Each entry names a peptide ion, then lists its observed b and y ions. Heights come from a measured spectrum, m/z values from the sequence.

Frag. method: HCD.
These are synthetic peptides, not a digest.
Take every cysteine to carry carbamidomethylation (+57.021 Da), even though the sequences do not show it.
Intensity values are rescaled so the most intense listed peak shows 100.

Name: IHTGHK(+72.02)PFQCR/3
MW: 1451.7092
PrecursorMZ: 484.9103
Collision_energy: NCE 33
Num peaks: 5
175.119 85 y1
251.150 100 b2
352.198 37 b3
373.701 33 b6^2+
422.227 47 b7^2+

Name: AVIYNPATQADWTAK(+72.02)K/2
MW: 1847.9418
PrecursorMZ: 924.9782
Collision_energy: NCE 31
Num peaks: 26
147.113 30 y1
171.113 70 b2
284.197 79 b3
347.229 29 y2
418.266 22 y3
447.260 16 b4
519.314 21 y4
560.785 5 y9^2+
561.303 3 b5
644.830 17 y11^2+
705.393 59 y5
729.393 2 b7
820.420 27 y6
830.441 1 b8
839.925 5 y14^2+
889.460 3 y15^2+
891.457 41 y7
1019.516 24 y8
1120.563 35 y9
1191.600 14 y10
1288.653 100 y11
1330.643 3 b12
1402.696 28 y12
1565.759 6 y13
1678.844 3 y14
1702.844 1 b15

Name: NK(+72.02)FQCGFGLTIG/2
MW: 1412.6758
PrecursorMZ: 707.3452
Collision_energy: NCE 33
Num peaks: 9
189.123 46 y2
290.171 8 y3
315.166 100 b2
462.235 38 b3
506.221 5 b8^2+
590.293 27 b4
807.345 13 b6
1011.435 24 b8
1099.524 4 y10

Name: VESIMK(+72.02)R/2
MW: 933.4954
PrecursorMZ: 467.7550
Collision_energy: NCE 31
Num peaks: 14
175.119 12 y1
229.118 40 b2
310.183 1 y4^2+
316.150 7 b3
353.699 1 y5^2+
375.235 8 y2
380.699 1 b6^2+
429.234 1 b4
506.276 31 y3
560.275 1 b5
619.360 14 y4
706.392 100 y5
760.391 1 b6
835.434 27 y6

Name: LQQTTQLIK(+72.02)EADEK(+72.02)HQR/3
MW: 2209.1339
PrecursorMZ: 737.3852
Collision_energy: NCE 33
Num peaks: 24
175.119 35 y1
242.150 58 b2
303.178 21 y2
370.208 6 b3
440.236 20 y3
478.233 8 y7^2+
572.304 8 b5
640.353 19 y4
642.813 32 y9^2+
699.355 21 y10^2+
755.897 16 y11^2+
769.395 27 y5
813.446 5 b7
819.926 12 y12^2+
870.450 9 y13^2+
884.422 27 y6
920.974 13 y14^2+
955.459 61 y7
985.003 13 y15^2+
1084.502 70 y8
1284.618 100 y9
1397.702 37 y10
1510.786 18 y11
1638.845 4 y12

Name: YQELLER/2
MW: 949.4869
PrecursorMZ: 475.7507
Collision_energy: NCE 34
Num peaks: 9
175.119 100 y1
265.668 1 y4^2+
292.129 16 b2
304.162 15 y2
417.246 17 y3
421.172 4 b3
530.330 31 y4
659.372 87 y5
787.431 27 y6

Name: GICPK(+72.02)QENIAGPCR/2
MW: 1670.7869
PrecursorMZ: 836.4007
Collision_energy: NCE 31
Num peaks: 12
171.113 27 b2
175.119 100 y1
428.196 13 b4
458.719 8 y8^2+
489.224 51 y4
751.348 7 y12^2+
756.371 9 b6
885.413 35 b7
999.456 16 b8
1183.578 2 b10
1240.599 4 b11
1341.658 33 y11

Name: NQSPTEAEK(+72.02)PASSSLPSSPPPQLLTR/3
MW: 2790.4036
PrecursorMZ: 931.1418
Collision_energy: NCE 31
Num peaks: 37
175.119 15 y1
243.109 23 b2
276.167 5 y2
330.141 9 b3
389.251 1 y3
412.753 19 y7^2+
461.279 33 y8^2+
502.335 3 y4
504.795 9 y9^2+
529.243 9 b9^2+
577.770 11 b10^2+
596.838 25 y11^2+
613.288 3 b11^2+
630.393 1 y5
653.380 1 y12^2+
657.284 9 b6
727.446 8 y6
800.378 1 b15^2+
819.446 2 y16^2+
824.499 18 y7
857.364 12 b8
867.973 1 y17^2+
921.552 63 y8
984.463 4 b19^2+
1008.584 17 y9
1057.480 27 b9
1081.516 1 b21^2+
1095.616 8 y10
1192.668 100 y11
1225.570 4 b11
1305.753 2 y12
1312.602 2 b12
1399.634 1 b13
1486.666 1 b14
1566.849 1 y15
1599.750 2 b15
1870.866 1 b18

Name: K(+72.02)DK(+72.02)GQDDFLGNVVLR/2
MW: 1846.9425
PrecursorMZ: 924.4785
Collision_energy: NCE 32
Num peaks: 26
175.119 64 y1
288.203 55 y2
316.150 65 b2
387.271 56 y3
486.340 20 y4
516.266 97 b3
573.288 18 b4
596.280 5 b9^2+
600.383 20 y5
657.404 100 y6
701.346 16 b5
731.346 3 b12^2+
766.907 6 y13^2+
770.488 56 y7
816.373 11 b6
917.557 56 y8
931.400 9 b7
1032.584 50 y9
1078.469 1 b8
1147.611 63 y10
1248.574 6 b10
1275.669 34 y11
1332.691 70 y12
1461.686 4 b12
1532.807 11 y13
1647.834 17 y14